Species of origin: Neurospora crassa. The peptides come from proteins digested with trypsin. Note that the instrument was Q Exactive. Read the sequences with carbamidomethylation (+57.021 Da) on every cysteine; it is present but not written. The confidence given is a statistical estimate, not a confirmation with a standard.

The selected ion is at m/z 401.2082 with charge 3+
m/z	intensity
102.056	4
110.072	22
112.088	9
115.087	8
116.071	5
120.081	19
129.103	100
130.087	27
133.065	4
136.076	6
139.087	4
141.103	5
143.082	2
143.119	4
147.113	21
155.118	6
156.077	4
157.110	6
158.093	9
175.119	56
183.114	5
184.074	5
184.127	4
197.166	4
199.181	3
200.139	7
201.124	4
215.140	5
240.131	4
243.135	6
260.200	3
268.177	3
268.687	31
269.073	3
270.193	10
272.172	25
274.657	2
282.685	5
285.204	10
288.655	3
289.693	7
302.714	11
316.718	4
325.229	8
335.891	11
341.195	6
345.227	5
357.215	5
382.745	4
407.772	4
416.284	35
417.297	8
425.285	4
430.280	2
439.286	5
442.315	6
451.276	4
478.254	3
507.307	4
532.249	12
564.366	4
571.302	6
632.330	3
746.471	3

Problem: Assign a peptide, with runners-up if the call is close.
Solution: RLPM[+15.9949]GVNAGDR
Confidence: 99%

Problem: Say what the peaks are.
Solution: 112.09 (imm. R-NH3), 157.11 (y1-H2O+), 158.09 (y1-NH3+), 175.12 (y1+), 184.13 (b3++), 270.19 (b2+), 507.31 (b5-CH4SO+), 532.25 (y5+), 571.30 (b5+)